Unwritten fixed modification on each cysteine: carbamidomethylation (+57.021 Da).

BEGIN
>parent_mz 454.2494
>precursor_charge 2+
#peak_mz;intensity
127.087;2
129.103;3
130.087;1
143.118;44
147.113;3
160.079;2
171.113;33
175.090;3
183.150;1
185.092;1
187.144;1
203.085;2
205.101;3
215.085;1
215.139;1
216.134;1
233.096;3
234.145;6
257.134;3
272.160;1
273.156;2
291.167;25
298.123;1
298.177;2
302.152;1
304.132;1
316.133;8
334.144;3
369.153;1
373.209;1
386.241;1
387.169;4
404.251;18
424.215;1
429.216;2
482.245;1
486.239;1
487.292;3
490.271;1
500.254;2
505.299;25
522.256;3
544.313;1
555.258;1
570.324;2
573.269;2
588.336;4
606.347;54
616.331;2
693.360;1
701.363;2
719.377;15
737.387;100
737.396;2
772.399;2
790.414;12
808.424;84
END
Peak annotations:
* 129.10 = y1-H2O
* 130.09 = y1-NH3
* 143.12 = a2
* 147.11 = y1
* 171.11 = b2
* 175.09 = int AM-CO
* 187.14 = int TL-CO
* 203.09 = int AM
* 205.10 = int MT-CO
* 215.09 = int MT-H2O
* 215.14 = int TL
* 216.13 = y2-H2O
* 233.10 = int MT
* 234.15 = y2
* 272.16 = int TLG
* 273.16 = y3-H2O
* 291.17 = y3
* 302.15 = b3
* 304.13 = int AMT
* 316.13 = int MTT-H2O
* 334.14 = int MTT
* 373.21 = int TTLG
* 386.24 = y4-H2O
* 404.25 = y4
* 486.24 = b5-H2O
* 487.29 = y5-H2O
* 505.30 = y5
* 588.34 = y6-H2O
* 606.35 = y6
* 719.38 = y7-H2O
* 737.39 = y7
* 790.41 = y8-H2O
* 808.42 = y8
Putative IDs:
#1 VAMTTLGSK 99%
Elemental formula: C38H70N10O13S; Mass error: -0.2 ppm; Explained intensity: 92%; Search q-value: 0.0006; Residues whose order the peaks leave open: none

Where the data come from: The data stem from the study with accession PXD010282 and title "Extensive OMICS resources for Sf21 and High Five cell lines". Species listed for the study: Spodoptera frugiperda and Trichoplusia ni. Conditions of this sample: strain: High Five; material: cells; extract: tryptic peptides, high pH reversed-phase prefractionated; method: MaxQuant Andromeda peak list, HCD FTMS. Digestion: trypsin. Processing: isotope clusters collapsed and converted to charge 1; other peaks left as measured.